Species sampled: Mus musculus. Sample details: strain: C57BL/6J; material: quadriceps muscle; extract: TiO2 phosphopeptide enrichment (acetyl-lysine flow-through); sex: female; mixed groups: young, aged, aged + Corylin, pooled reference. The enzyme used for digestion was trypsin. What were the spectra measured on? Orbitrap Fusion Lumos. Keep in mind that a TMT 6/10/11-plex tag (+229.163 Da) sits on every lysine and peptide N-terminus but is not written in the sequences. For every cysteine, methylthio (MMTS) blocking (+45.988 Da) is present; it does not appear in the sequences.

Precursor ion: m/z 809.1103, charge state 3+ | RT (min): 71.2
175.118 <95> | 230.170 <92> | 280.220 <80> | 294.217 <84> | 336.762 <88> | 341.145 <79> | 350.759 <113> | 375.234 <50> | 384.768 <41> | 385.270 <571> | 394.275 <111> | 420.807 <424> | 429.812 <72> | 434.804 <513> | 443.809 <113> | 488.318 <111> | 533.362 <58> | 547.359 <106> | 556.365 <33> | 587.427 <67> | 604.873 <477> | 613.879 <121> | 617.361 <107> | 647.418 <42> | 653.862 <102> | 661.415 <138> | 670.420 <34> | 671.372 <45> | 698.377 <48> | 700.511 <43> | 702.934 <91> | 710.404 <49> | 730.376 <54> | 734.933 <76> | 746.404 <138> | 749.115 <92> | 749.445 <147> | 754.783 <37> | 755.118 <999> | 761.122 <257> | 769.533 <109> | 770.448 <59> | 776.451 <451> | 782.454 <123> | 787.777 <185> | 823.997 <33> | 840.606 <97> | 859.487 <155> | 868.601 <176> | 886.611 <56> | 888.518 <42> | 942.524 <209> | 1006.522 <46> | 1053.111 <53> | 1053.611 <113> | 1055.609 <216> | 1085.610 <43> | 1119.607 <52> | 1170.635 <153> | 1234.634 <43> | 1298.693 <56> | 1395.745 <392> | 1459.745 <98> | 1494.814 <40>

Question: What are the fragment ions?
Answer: y1 (175.118); y3 (375.234); y4 (488.318); y5 (617.361); y6 (746.404); y7 (859.487); y8 (1006.522); y9 (1119.607); y10 (1234.634); y12 (1459.745); y12++ (730.376); b1 (587.427); b1++ (294.217); b2 (700.511); b2++ (350.759); b7++ (653.862); b8++ (710.404); y8-CH4SO (942.524); y9-CH4SO (1055.609); y10-CH4SO (1170.635); y11-CH4SO (1298.693); y12-CH4SO (1395.745); y12-CH4SO++ (698.377); y13-CH4SO (1494.814); b3-H3PO4 (769.533); b3-H3PO4++ (385.270); b4-H3PO4 (868.601); b4-H3PO4++ (434.804); b6-H3PO4++ (547.359); b7-H3PO4++ (604.873); b8-H3PO4++ (661.415); b9-H3PO4++ (734.933); parent-H3PO4+++ (776.451); parent-CH4SO+++ (787.777); internal-PQD (341.145); tag ion (230.170)

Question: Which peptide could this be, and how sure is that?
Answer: KLS(+79.97)VPQDLM(+15.99)IEELSLR (confident, 99%)

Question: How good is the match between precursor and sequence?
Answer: By calculation the m/z is 809.1108, which means an error of -0.6 ppm.

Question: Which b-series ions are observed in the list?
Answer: b1, b2, b7 and b8.